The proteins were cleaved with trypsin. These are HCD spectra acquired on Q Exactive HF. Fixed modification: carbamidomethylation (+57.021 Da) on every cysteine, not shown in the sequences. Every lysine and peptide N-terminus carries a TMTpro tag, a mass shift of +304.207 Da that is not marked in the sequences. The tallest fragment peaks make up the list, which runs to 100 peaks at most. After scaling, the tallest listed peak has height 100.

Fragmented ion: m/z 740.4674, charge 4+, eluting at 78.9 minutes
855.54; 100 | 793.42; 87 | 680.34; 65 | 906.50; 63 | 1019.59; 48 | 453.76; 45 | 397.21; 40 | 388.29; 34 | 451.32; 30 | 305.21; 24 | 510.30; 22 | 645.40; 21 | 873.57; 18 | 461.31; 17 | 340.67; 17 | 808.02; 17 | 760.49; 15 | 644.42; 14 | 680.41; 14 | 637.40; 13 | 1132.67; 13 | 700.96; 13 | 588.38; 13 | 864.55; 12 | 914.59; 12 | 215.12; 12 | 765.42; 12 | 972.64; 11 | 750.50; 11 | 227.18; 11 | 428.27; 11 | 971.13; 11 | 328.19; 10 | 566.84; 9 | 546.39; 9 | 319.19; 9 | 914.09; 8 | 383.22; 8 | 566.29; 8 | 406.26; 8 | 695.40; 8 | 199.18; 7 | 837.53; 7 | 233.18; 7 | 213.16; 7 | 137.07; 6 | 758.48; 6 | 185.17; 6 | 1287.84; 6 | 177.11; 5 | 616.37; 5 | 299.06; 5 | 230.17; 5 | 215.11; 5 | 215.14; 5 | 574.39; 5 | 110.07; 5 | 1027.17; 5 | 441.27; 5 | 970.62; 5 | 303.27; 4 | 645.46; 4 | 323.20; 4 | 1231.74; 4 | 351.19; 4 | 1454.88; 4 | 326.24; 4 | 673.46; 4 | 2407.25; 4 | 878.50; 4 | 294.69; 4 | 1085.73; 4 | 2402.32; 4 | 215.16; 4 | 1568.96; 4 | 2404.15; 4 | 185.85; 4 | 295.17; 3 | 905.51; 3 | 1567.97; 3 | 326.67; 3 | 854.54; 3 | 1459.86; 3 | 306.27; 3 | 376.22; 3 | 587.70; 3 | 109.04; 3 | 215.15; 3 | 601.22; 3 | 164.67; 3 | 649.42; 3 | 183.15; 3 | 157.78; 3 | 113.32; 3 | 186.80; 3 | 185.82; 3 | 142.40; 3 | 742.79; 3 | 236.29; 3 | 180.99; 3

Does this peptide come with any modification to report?
None to report.

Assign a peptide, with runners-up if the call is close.
TCNLILIVLDVLKPLGHK
Match probability: 99%

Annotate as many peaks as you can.
m/z 110.07: imm H
m/z 185.17: int(IV-CO)
m/z 199.18: int(LI-CO)
m/z 213.16: int(IV)
m/z 227.18: int(LI)
m/z 294.69: y(2)²⁺
m/z 305.21: whole tag
m/z 323.20: y(3)²⁺
m/z 326.24: int(LIV)
m/z 328.19: int(VLD)
m/z 406.26: b(1)
m/z 428.27: y(5)²⁺
m/z 441.27: int(IVLD)
m/z 451.32: y(1)
m/z 546.39: int(LK)
m/z 566.29: b(2)
m/z 588.38: y(2)
m/z 644.42: y(6)²⁺
m/z 645.40: y(3)
m/z 680.34: b(3)
m/z 700.96: y(7)²⁺
m/z 750.50: y(8)²⁺
m/z 758.48: y(4)
m/z 760.49: int(DVLK)
m/z 765.42: a(4)
m/z 793.42: b(4)
m/z 808.02: y(9)²⁺
m/z 855.54: y(5)
m/z 864.55: y(10)²⁺
m/z 906.50: b(5)
m/z 914.09: y(11)²⁺
m/z 914.59: y(11)²⁺ iso1
m/z 970.62: y(12)²⁺
m/z 1019.59: b(6)
m/z 1027.17: y(13)²⁺
m/z 1132.67: b(7)
m/z 1231.74: b(8)
m/z 1287.84: y(6)
m/z 1459.86: b(10)

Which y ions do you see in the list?
y1, y2, y3, y4, y5, y6, y7, y8, y9, y10, y11, y12 and y13.